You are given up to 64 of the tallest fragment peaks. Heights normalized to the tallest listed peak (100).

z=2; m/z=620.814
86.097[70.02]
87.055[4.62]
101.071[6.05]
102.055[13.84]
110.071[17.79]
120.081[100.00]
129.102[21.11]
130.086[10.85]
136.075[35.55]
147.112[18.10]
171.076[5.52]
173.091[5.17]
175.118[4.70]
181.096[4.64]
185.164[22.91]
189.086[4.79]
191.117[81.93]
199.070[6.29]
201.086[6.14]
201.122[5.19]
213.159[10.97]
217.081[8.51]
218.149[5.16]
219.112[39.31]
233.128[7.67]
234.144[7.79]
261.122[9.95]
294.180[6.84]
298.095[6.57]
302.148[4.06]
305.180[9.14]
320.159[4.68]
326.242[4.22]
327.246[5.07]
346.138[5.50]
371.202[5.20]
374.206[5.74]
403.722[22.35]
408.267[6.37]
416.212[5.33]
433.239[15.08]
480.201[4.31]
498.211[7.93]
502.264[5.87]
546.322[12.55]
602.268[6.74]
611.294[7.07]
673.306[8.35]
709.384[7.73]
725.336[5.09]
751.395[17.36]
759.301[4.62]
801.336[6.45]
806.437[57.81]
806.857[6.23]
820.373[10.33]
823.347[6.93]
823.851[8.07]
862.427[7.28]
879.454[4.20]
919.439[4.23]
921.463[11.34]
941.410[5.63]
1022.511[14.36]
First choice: AFTDPYIQSAK, confident, 99%
Chemical formula: C57H85N13O18
Calculated monoisotopic mass: 1239.6136 Da
Share of listed intensity explained: 70%
Backbone bonds with an ion: 9 of 10
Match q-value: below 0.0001
Source protein: Heat shock protein 4a (HSPA4, A0A671TS18)
Species: Sparus aurata
Neutral mass: 1239.613 Da
Residues whose order the peaks leave open: A1-F2
Fragment matches:
86.097 Imm-L/I
101.071 Imm-Q
120.081 Imm-F
129.102 y1-H2O
130.086 y1-NH3
136.075 Imm-Y
147.112 y1
189.086 int. TD-CO
191.117 a2
199.070 int. TD-H2O
201.122 y2-NH3
217.081 int. TD
218.149 y2
219.112 b2
233.128 int. PY-CO
261.122 int. PY
302.148 b3-H2O
305.180 y3
320.159 b3
374.206 int. PYI
403.722 y7 2+
416.212 y4-NH3
433.239 y4
502.264 int. PYIQ
546.322 y5
709.384 y6
806.437 y7
921.463 y8
1022.511 y9
Further peaks fit a co-eluting peptide: HC[Carbamidomethyl]SIINSEVFAAC[Carbamidomethyl]HSK, charge 3, m/z 620.62; its peaks: y2 234.144, b2 298.095, y3 371.202, b4 498.211, y5 602.268, b5 611.294, y6 673.306, b6 725.336, y7 820.373, y8 919.439, b8 941.410

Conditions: Origin (species): Sparus aurata. Conditions of this sample: material: skin mucus; treatment: hypoxia. Proteins were cut into peptides with trypsin. The instrument was Q Exactive.